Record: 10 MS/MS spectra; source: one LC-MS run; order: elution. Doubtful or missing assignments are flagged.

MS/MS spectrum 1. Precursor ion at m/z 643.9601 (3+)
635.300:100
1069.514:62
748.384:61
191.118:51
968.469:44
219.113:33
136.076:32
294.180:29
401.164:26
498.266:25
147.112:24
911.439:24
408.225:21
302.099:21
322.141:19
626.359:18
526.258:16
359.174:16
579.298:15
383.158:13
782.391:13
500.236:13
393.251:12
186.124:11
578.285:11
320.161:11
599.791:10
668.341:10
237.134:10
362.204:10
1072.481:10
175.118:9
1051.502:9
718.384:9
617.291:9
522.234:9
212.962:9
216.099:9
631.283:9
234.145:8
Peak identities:
  147.11 y1 +K
  294.18 y2 +F
  393.25 y3 +V
  668.34 y5 +QM[Oxidation]
  782.39 y6 +N
  401.16 b4
  500.24 b5 +V
  631.28 b6 +M
  718.38 y6-CH4SO
  383.16 b4-H2O
Putative peptide: VN[Deamidated]GEVMQSSNTNQM[Oxidation]VFK
How sure: very likely
Alternatives: n/a
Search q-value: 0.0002 | From protein: Oxaloacetate tautomerase FAHD2A, mitochondrial (FAHD2A, F1MLX0) | Species: Bos taurus | Precursor neutral mass: 1928.858 Da | Stretches of unproven order: V1-E4, Q7-T11, Q13-M14

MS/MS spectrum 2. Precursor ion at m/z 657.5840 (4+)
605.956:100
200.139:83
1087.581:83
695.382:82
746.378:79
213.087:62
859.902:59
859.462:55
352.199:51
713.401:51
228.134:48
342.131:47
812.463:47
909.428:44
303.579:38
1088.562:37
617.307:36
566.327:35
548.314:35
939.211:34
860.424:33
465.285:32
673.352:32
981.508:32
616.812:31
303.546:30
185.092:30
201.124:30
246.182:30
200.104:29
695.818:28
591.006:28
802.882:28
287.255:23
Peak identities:
  246.18 y2 +VK
  981.51 y8
  616.81 y11^2 +GGH
  673.35 y12^2 +I
  859.90 y15^2 +DEE
  605.96 y16^3 +P
  352.20 b3 +TIH
  465.29 b4 +L
  566.33 b5 +T
  713.40 b6 +F
  812.46 b7 +V
  548.31 b5-H2O
  695.38 b6-H2O
  746.38 b14-H2O^2
  185.09 int. PD-CO
  213.09 int. PD
  228.13 int. IGG
  342.13 int. PDE
Putative peptide: TIHLTFVPDEEIGGHQGM[Oxidation]E[Methyl]LFVK
How sure: long shot
Alternatives: n/a
Precursor neutral mass: 2626.307 Da

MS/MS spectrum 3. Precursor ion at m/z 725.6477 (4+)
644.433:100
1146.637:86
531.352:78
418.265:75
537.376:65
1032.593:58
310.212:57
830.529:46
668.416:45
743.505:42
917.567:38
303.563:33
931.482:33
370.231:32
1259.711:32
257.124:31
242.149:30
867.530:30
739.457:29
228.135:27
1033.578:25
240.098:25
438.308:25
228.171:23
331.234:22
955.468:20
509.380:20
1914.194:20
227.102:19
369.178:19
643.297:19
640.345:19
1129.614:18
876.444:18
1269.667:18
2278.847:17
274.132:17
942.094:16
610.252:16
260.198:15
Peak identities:
  260.20 y2 +LK
  331.23 y3 +A
  418.27 y4 +S
  531.35 y5 +I
  644.43 y6 +I
  743.51 y7 +V
  830.53 y8 +S
  917.57 y9 +S
  1032.59 y10 +D
  1146.64 y11 +N
  1259.71 y12 +L
  228.17 b2 +KV
  438.31 b4 +PI
  537.38 b5 +V
  668.42 b6 +M
  739.46 b7 +A
  370.23 b7^2
  1129.61 y11-NH3
  509.38 a5
  228.14 int. LN
  242.15 int. LQ
  257.12 int. QQ
  310.21 int. VPI
  640.35 int. PIVMAQ
Putative peptide: KVPIVMAQEGESLQQLNDSSVIISALK picked at isotope +2
How sure: near certain
Alternatives: n/a
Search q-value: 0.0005 | From protein: Prostaglandin E synthase 2 (PTGES2, Q66LN0) | Species: Bos taurus | Precursor neutral mass: 2898.562 Da (M+2 peak) | Stretches of unproven order: K1-V2, P3-I4, Q8-Q15, L26-K27

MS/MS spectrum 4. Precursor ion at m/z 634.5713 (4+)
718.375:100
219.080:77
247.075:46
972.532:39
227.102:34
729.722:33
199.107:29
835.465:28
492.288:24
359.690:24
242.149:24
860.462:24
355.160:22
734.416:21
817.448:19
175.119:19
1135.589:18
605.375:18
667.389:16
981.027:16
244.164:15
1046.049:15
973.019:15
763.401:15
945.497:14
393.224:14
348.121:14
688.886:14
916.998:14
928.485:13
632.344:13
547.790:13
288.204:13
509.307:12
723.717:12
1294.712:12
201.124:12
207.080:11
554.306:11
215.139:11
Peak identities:
  175.12 y1 +R
  393.22 y3 +FA
  492.29 y4 +V
  605.38 y5 +I
  734.42 y6 +E
  835.47 y7 +T
  972.53 y8 +H
  1135.59 y9 +Y
  632.34 y10^2 +K
  688.89 y11^2 +L
  860.46 y14^2 +DDI
  917.00 y15^2 +L
  981.03 y16^2 +Q
  729.72 y18^3 +PE
  763.40 y19^3 +T
  247.08 b2 +DM
  348.12 b3 +T
  219.08 a2
  199.11 int. TP
  227.10 int. PE
  242.15 int. QL
  355.16 int. PEQ
Putative peptide: DMTPEQLDDILKYHTEIVFAR picked at isotope +1
How sure: near certain
Alternatives: n/a
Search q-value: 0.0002 | From protein: Sodium/potassium-transporting ATPase subunit alpha-1 (ATP1A1, Q08DA1) | Species: Bos taurus | Precursor neutral mass: 2534.256 Da (M+1 peak) | Stretches of unproven order: D1-M2, P4-E5, D8-I10, F19-A20

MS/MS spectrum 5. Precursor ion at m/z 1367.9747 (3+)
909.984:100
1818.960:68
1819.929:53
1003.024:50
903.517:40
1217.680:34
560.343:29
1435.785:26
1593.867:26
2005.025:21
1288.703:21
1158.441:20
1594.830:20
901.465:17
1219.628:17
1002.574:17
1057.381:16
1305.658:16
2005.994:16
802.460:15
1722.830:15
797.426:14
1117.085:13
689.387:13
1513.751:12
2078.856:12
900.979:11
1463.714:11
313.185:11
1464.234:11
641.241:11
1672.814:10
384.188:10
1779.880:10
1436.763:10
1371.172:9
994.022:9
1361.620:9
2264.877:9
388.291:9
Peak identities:
  388.29 y3 +KIK
  560.34 y5 +GD
  689.39 y6 +E
  802.46 y7 +L
  903.52 y8 +T
  1002.57 y9 +V
  1217.68 y11 +SQ
  1288.70 y12 +A
  1435.79 y13 +F
  1593.87 y15 +GT
  797.43 y15^2
  1818.96 y17 +PQ
  909.98 y17^2
  2005.03 y18 +W
  1003.02 y18^2
  1117.09 y20^2 +LD
  1513.75 y28^2
  313.19 b3 +QAI
  900.98 y17-H2O^2
  901.47 y17-NH3^2
  994.02 y18-H2O^2
  641.24 b6-NH3
  1057.38 b9-NH3
  1158.44 b10-NH3
  2078.86 b19-NH3
  2264.88 b20-NH3
  1361.62 precursor-NH3^3
  384.19 int. PQGT
Putative peptide: QAIDDDC[Propionamide]NQTGQMTAGFLDWPQGTFASQVTLEGDKIK picked at isotope +2
How sure: very likely
Alternatives: n/a
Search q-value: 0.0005 | Precursor neutral mass: 4100.902 Da (M+2 peak) | Stretches of unproven order: Q1-I3, D4-Q9, T10-F17, L18-D19, P21-Q22, G23-T24, S27-Q28, G33-D34, K35-K37

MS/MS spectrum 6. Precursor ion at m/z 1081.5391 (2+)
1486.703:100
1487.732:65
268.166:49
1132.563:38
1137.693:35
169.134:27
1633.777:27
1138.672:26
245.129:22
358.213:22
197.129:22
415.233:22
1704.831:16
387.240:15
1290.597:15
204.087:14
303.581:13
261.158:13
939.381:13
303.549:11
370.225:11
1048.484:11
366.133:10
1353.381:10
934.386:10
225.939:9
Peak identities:
  1048.48 y8
  1290.60 y11 +GNA
  1486.70 y13 +PV
  1633.78 y14 +F
  1704.83 y15 +A
  261.16 b2 +FL
  358.21 b3 +P
  268.17 int. PVA
  415.23 int. PVAF
Putative peptide: FLPVAFPVGNAFSFYQSNR picked at isotope +1
How sure: very likely
Alternatives: n/a
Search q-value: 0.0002 | From protein: Endoplasmic reticulum transmembrane helix translocase (ATP13A1, F1MYA8) | Species: Bos taurus | Precursor neutral mass: 2161.064 Da (M+1 peak) | Stretches of unproven order: F1-L2, P7-V8, G9-A11, F12-R19

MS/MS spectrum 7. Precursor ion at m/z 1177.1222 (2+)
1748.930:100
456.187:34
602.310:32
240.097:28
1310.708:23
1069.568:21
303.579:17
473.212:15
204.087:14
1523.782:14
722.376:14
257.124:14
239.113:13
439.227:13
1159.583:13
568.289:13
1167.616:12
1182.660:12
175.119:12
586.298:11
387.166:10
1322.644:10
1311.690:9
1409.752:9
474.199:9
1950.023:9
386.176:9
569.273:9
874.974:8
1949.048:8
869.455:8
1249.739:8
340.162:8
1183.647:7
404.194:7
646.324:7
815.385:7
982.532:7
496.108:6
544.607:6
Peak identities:
  175.12 y1 +R
  722.38 y6
  869.46 y7 +F
  982.53 y8 +L
  1069.57 y9 +S
  1182.66 y10 +L
  1310.71 y11 +Q
  1409.75 y12 +V
  1748.93 y15 +PQN
  874.97 y15^2
  1949.05 y17 +SL
  257.12 b2 +QQ
  404.19 b3 +F
  239.11 b2-H2O
  240.10 b2-NH3
  386.18 b3-H2O
  387.17 b3-NH3
  473.21 b4-H2O
  474.20 b4-NH3
  586.30 b5-H2O
  1167.62 precursor-H2O^2
  340.16 int. PQN
  439.23 int. PQNV
Putative peptide: QQFSLPQNVQLSLFSAEFLR picked at isotope +1
How sure: near certain
Alternatives: n/a
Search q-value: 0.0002 | From protein: FAD-dependent oxidoreductase domain-containing protein 1 (FOXRED1, Q5EA45) | Species: Bos taurus | Precursor neutral mass: 2352.230 Da (M+1 peak) | Stretches of unproven order: S4-L5, P6-N8, S15-L19

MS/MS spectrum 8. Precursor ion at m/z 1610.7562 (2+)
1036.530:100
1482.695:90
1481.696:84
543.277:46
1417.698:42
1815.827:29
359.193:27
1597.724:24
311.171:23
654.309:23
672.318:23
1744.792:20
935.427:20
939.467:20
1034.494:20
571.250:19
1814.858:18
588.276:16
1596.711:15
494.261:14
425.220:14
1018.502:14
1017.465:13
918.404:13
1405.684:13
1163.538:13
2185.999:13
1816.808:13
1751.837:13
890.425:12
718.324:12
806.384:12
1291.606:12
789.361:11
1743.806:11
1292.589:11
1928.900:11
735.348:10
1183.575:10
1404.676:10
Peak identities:
  359.19 y3 +PDK
  543.28 y5 +PS
  672.32 y6 +E
  939.47 y9 +PGI
  1036.53 y10 +P
  1183.58 y11 +M[Oxidation]
  1481.70 y14 +PSN
  1596.71 y15 +D
  1743.81 y16 +F
  311.17 b3 +NPV
  425.22 b4 +N
  588.28 b5 +Y
  735.35 b6 +F
  806.38 b7 +A
  935.43 b8 +E
  1034.49 b9 +V
  1163.54 b10 +E
  1291.61 b11 +Q
  1404.68 b12 +L
  654.31 y6-H2O
  1417.70 y14-CH4SO
  571.25 b5-NH3
  718.32 b6-NH3
  789.36 b7-NH3
  918.40 b8-NH3
  1017.47 b9-NH3
  494.26 int. PPGIE
  1405.68 b12 iso1
  1482.70 y14 iso1
  1597.72 y15 iso1
Putative peptide: NPVNYFAEVEQLAFDPSNM[Oxidation]PPGIEPSPDK picked at isotope +2
How sure: toss-up
Alternatives: NPVNYFAEVEQLAFDPSN[Deamidated]M[Oxidation]PPGIEPSPDK picked at isotope +1 (toss-up)
Deamidation and a 13C precursor both add about 1 Da.
From protein: Catalase (CAT, P00432) | Species: Bos taurus | Precursor neutral mass: 3219.498 Da (M+2 peak)

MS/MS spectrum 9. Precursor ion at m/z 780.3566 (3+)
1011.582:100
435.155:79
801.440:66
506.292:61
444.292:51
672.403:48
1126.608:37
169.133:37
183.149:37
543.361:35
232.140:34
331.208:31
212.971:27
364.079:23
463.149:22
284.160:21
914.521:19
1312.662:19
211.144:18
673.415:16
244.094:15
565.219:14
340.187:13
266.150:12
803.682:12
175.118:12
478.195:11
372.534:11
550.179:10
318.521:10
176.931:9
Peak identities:
  175.12 y1 +R
  232.14 y2 +G
  331.21 y3 +V
  444.29 y4 +I
  543.36 y5 +V
  672.40 y6 +E
  801.44 y7 +E
  914.52 y8 +L
  1011.58 y9 +P
  506.29 y9^2
  1126.61 y10 +D
  364.08 b3 +DC[Trioxidation]P
  463.15 b4 +V
  550.18 b5 +S
  435.16 a4
  183.15 int. PL-CO
  211.14 int. PL
  244.09 int. NE
  266.15 int. PVS-H2O
  284.16 int. PVS
  340.19 int. PLE
  478.20 int. SFNE
Putative peptide: DC[Trioxidation]PVSSFNEWDPLEEVIVGR
How sure: very likely
Alternatives: n/a
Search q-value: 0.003 | From protein: Glycine amidinotransferase, mitochondrial (GATM, Q2HJ74) | Species: Bos taurus | Precursor neutral mass: 2338.048 Da | Stretches of unproven order: D1-P3, S6-W10

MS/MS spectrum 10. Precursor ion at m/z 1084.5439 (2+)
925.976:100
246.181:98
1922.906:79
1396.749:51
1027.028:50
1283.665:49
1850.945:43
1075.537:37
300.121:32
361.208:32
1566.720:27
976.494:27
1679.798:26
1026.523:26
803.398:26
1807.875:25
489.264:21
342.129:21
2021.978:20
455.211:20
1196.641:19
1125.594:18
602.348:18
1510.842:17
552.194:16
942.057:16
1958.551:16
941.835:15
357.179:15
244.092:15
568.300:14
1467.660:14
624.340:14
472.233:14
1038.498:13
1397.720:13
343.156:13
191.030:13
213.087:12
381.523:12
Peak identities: nothing assigned
Putative peptide: unidentified
Precursor neutral mass: 2167.073 Da

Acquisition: This one is from Bos taurus. Sample details: strain: German Holstein; material: kidney cortex and medulla; medium: total mixed ration, 15% crude protein. Enzymatic digestion was performed using trypsin. Note that the instrument was Q Exactive HF.